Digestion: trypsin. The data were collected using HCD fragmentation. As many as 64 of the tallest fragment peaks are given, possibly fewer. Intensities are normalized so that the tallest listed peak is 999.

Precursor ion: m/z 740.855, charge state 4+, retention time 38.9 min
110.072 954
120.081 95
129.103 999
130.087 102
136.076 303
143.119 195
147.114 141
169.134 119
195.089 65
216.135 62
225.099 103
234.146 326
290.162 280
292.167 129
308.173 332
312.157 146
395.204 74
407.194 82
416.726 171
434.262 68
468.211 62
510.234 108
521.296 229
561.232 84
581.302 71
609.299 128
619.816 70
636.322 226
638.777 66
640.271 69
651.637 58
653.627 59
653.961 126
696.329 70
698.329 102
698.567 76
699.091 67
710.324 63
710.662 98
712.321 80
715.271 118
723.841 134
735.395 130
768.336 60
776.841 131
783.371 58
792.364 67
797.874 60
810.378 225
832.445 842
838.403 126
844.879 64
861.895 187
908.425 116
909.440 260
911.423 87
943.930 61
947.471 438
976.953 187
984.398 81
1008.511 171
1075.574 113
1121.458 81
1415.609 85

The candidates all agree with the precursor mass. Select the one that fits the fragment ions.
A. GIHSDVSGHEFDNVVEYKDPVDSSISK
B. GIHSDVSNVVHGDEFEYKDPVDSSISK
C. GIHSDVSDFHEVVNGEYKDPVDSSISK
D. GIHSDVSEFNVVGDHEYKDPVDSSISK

B. b and y ions with a match: 18 for A, 25 for B, 18 for C and 19 for D.

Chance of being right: 0.99
Marked peaks: 129.103 y1-H2O; 110.072 H immonium; 832.445 y8; 947.471 y9; 308.173 b3; 234.146 y2; 136.076 Y immonium; 290.162 b3-H2O; 909.440 b9; 521.296 y5; 636.322 y6; 810.378 b8; 143.119 a2; 976.953 y17++; 861.895 b16++; 416.726 y8++; 1008.511 b10; 312.157 int. DPV; 147.114 y1; 723.841 b14++; 735.395 y7; 292.167 int. YK; 609.299 b6; 908.425 y16++; 1075.574 y10; 510.234 b5; 225.099 int. HS; 698.329 y25++++; 130.087 y1-NH3; 710.662 b19+++ 13C; 120.081 F immonium; 407.194 int. YKD; 395.204 b4; 619.816 y11++; 696.329 b7; 434.262 y4; 792.364 b8-H2O; 195.089 int. HG; 710.324 b19+++; 216.135 y2-H2O; 651.637 y17+++